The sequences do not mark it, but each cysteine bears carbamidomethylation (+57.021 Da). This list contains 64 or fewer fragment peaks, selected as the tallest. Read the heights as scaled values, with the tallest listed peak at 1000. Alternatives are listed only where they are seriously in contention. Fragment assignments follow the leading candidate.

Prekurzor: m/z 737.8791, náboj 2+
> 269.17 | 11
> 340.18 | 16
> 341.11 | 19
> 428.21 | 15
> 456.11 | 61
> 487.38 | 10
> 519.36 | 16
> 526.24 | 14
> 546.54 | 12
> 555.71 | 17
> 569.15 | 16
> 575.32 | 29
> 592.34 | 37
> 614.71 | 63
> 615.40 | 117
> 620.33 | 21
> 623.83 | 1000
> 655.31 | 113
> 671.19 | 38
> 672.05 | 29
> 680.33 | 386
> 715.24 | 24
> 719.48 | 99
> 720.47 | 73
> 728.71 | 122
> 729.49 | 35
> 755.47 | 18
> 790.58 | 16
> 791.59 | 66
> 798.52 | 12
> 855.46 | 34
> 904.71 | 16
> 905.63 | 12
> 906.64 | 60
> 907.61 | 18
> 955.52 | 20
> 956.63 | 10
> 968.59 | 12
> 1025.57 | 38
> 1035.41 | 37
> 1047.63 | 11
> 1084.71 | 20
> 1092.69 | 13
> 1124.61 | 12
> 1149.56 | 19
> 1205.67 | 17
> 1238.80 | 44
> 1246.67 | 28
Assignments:
* 623.83 = y_11++
* 680.33 = y_12++
* 728.71 = precursor-H2O++
* 655.31 = y_6
* 791.59 = y_7
* 906.64 = y_8
* 1035.41 = y_9
* 575.32 = y_10++
* 1246.67 = y_11
* 907.61 = y_8 M+1
Peptide candidates:
#1 DLPNEDK[Label:13C(6)15N(2)]PAFGQK[Label:13C(6)15N(2)] | 99%
Molecular formula: C52[13C]12H99N13[15N]4O22
Matched intensity: 64%
Bonds covered: 7 of 12
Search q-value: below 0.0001
Source protein: Phenylalanine--tRNA ligase alpha subunit (pheS, A6QG39)
Taxon: Staphylococcus aureus
Observed mass: 1473.744 Da

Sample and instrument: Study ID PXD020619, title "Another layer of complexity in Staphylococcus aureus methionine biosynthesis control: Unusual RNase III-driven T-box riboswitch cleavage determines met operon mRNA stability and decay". The sample was taken from Staphylococcus aureus subsp. aureus str. Newman. Sample conditions: strain: Newman; material: cells; medium: chemically defined medium without methionine; treatment: methionine addition after methionine deprivation; dose: 10 mM methionine. The protein sample was treated with trypsin for digestion. Expect fragment mass errors of up to 0.5 m/z.